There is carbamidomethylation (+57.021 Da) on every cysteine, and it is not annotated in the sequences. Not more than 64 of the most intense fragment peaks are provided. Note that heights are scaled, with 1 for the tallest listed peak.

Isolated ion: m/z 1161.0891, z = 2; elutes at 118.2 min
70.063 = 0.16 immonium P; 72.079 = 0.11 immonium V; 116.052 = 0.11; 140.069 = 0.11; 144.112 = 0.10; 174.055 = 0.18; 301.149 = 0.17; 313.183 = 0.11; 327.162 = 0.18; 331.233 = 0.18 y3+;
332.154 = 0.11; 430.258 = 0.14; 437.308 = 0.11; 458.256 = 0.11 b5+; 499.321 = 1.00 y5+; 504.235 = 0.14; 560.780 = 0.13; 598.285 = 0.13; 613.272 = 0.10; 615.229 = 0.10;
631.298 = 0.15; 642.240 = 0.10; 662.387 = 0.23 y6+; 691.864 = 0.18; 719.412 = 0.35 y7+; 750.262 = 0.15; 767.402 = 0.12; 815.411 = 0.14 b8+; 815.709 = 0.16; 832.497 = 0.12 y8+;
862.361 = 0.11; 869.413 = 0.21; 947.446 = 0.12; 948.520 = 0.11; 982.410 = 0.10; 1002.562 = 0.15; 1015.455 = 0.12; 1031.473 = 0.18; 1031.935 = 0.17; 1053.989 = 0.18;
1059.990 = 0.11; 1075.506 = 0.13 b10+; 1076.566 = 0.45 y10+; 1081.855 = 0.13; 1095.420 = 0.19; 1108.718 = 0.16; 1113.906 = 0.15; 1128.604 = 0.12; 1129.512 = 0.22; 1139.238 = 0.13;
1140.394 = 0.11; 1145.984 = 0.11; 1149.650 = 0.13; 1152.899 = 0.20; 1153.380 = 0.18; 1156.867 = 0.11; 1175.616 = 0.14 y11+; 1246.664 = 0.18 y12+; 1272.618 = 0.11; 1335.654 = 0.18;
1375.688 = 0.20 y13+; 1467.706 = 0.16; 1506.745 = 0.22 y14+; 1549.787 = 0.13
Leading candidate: LASSVEEVMEAVEDIGYPAAIK (prob. 99%)
PTMs: none; Chemical formula: C102H165N23O36S; Calculated mass: 2320.1508 Da; Mass error: +5.5 ppm; Bonds covered: 11 of 21; Source protein: Succinate--CoA ligase [ADP-forming] subunit beta (sucC, I3R7E5); Residues: 24-45; Protein's organism: Haloferax mediterranei; Order not fixed by the main ion series: L1-V5, E6-V8, E13-D14, P18-A19, A20-K22

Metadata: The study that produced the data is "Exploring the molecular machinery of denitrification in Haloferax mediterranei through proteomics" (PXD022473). Origin (species): Haloferax mediterranei ATCC 33500. Sample conditions: strain: R-4 (ATCC 33500); material: membrane fraction (detergent micelles); genotype: wild type; treatment: anaerobic with 50 mM nitrate (denitrifying); time: 6 days anaerobic incubation; medium: 20% salt water with 0.5% yeast extract; extract: Triton X-100 solubilised membrane proteins; method: reversed-phase peptide LC, positive ESI QTOF, Auto MS/MS. Protease for the digest: trypsin. Fragmentation used: CID.